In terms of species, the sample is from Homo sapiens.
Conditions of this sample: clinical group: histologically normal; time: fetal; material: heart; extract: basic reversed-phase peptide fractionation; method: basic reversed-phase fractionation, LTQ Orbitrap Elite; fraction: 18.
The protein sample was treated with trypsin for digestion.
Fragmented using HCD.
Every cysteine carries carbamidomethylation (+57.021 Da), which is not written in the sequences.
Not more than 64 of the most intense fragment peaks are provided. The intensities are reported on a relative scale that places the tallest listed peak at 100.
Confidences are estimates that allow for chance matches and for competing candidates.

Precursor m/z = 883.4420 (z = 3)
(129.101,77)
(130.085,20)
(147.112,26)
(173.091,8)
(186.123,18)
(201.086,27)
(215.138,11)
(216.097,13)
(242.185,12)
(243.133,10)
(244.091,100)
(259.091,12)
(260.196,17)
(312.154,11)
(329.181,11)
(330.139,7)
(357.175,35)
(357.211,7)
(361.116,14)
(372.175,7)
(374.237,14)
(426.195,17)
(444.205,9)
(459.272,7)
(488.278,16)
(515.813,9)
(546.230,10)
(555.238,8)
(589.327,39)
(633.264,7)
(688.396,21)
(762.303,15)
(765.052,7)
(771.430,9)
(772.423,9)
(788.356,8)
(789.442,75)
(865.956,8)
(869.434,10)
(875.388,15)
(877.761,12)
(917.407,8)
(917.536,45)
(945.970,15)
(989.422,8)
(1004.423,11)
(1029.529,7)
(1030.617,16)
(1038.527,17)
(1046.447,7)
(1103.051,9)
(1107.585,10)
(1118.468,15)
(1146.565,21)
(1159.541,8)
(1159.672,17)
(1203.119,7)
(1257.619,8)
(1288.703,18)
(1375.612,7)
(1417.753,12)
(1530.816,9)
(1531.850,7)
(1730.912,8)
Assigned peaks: y_1 +K (147.11); y_2 +L (260.20); y_3 +N (374.24); y_4 +N (488.28); y_5 +T (589.33); y_6 +V (688.40); y_7 +T (789.44); y_8 +K (917.54); y_8^2+ (459.27); y_9 +L (1030.62); y_9^2+ (515.81); y_10 +E (1159.67); y_11 +E (1288.70); y_12 +E (1417.75); y_13 +L (1530.82); y_15 +AE (1730.91); y_15^2+ (865.96); y_16^2+ +C (945.97); y_18^2+ +GK (1038.53); y_19^2+ +E (1103.05); y_20^2+ +S (1146.57); y_21^2+ +L (1203.12); b_2 +[Carbamyl]-AE (244.09); b_3 +L (357.18); b_4 +S (444.21); b_9 (989.42); b_10 +E (1118.47); y_1-H2O (129.10); y_1-NH3 (130.09); y_2-H2O (242.19); y_3-NH3 (357.21); y_7-H2O (771.43); y_18-H2O^2+ (1029.53); b_4-H2O (426.20); b_5-H2O (555.24); a_2 (216.10); a_3 (329.18); precursor-NH3^3+ (877.76); internal AE-CO (173.09); internal GK (186.12); internal AE (201.09); internal EL-CO (215.14); internal EL (243.13); internal EE (259.09); internal TNN (330.14); internal CAE (361.12); internal ELE (372.18)
Sequences that fit:
* [Carbamyl]-AELSEGKCAELEEELKTVTNNLK, 99%
Modifications: carbamylation on the N-terminus
Formula: C110H186N30O43S
Explained intensity: 85%
Measured neutral mass: 2647.304 Da
Residues whose order the peaks leave open: A1-E2, G6-K7